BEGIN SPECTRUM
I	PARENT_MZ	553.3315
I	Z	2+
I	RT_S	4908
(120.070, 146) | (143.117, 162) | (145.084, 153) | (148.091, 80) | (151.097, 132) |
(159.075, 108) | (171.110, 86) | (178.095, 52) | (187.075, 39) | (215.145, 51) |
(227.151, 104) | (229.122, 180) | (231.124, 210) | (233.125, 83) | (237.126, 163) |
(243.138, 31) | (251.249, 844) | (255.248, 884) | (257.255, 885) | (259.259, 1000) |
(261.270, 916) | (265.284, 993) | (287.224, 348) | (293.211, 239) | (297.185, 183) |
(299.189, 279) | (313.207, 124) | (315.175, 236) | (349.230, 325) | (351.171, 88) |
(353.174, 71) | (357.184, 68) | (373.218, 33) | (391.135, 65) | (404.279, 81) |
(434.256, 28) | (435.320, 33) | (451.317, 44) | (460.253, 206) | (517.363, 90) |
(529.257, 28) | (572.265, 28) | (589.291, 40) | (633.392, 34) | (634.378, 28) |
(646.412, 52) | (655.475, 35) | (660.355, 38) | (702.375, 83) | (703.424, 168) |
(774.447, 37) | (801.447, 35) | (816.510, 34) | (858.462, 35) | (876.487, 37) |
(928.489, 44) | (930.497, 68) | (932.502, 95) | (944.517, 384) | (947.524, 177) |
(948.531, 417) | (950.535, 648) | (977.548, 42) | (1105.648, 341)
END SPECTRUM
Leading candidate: (+304.21)-VIEGLDR - 0.90
Mods: a TMTpro tag on the N-terminus | Monoisotopic mass: 1104.6464 Da | Share of listed intensity explained: 9% | Cleavages seen: 5 of 6 | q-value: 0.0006 | Precursor neutral mass: 1104.648 Da
Peak assignments:
mz,ion
404.279,b1
460.253,y4
517.363,b2
572.265,y5-NH3
589.291,y5
646.412,b3
702.375,y6
703.424,b4
816.510,b5
1105.648,p

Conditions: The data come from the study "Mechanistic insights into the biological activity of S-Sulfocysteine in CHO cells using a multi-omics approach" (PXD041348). Material from Cricetulus griseus was analysed. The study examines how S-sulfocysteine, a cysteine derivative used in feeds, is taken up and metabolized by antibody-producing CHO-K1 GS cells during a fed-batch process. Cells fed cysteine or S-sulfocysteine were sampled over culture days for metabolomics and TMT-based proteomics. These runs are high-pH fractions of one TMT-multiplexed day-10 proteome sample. Recorded for this sample: run type: fraction series; strain: CHO-K1 GS; material: cells; extract: tryptic peptides, high pH reversed-phase fraction; fraction: fraction 2. Proteins were subjected to digestion with trypsin. Data acquired on timsTOF Pro.